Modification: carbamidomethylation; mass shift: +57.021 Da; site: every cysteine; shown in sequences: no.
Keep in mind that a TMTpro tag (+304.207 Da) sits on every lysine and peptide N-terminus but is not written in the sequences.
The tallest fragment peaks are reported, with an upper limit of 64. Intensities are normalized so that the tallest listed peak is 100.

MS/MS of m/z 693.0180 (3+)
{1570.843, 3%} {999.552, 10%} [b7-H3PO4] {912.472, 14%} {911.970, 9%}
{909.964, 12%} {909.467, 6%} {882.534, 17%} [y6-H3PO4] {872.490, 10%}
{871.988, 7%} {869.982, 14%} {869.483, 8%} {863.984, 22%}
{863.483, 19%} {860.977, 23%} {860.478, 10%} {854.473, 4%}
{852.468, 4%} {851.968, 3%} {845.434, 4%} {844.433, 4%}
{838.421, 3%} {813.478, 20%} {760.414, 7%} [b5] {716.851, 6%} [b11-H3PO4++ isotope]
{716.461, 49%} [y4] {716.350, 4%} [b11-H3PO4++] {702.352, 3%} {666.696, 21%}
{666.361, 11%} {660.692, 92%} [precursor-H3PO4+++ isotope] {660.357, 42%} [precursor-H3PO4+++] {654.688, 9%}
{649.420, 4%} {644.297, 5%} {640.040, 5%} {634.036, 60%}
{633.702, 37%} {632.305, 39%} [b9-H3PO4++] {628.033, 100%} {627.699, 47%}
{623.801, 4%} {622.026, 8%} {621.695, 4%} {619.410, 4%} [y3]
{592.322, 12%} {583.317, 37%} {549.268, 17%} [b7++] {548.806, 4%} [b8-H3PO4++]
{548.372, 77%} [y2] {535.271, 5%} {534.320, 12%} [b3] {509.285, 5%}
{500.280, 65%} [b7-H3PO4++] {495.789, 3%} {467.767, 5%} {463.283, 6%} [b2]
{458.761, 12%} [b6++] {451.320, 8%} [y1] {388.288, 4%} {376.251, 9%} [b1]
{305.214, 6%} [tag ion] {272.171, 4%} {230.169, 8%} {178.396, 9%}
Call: ASAPERT(ph)PS(ph)PAPK (0.99)
Modifications: phosphorylation on T7 and phosphorylation on S9
Chemical formula: C72[13C]14H145N19[15N]4O31P2
Calculated monoisotopic mass: 2076.0303 Da
Precursor mass error: +0.9 ppm
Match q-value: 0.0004
Precursor neutral mass: 2076.032 Da
Order not shown by the fragments: P4-E5, P8-S9

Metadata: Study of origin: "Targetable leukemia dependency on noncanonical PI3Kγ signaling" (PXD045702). Source organism: Homo sapiens. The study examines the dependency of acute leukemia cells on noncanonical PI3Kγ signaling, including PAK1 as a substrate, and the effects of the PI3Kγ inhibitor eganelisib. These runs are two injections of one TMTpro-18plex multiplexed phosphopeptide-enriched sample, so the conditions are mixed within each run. The sample: extract: phosphopeptide enrichment (Fe-NTA). Protease: trypsin. Setup: Orbitrap Fusion Lumos, HCD.